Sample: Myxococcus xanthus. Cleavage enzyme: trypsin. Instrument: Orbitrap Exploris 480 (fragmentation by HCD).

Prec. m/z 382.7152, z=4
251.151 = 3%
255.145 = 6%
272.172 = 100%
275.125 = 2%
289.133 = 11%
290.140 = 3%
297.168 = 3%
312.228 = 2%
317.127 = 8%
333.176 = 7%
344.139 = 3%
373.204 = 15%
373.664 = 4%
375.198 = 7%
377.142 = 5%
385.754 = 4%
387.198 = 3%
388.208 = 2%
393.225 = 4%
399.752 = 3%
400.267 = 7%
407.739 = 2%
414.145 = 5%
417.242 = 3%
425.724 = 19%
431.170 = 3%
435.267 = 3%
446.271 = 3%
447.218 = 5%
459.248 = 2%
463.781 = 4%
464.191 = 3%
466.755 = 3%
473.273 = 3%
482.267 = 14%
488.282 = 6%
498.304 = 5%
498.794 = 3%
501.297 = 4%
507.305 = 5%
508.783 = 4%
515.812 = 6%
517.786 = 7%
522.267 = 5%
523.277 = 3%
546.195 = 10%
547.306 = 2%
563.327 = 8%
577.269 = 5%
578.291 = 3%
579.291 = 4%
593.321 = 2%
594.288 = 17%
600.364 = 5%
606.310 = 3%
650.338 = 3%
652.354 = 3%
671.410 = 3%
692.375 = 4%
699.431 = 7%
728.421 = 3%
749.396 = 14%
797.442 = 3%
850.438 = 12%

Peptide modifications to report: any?
No, none to report.

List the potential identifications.
1. VVLLHHVAGSQDPR | 0.99

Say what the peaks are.
m/z 272.172: y2
m/z 699.431: b6
m/z 255.145: y2-NH3
m/z 463.781: b9++
m/z 435.267: b8++
m/z 387.198: y3
m/z 399.752: b7++
m/z 388.208: internal LHH
m/z 312.228: b3
Likely also present: LALTGEYPKR (3+), giving y3 400.267, y4 563.327, y5 692.375, y6 749.396, y7 850.438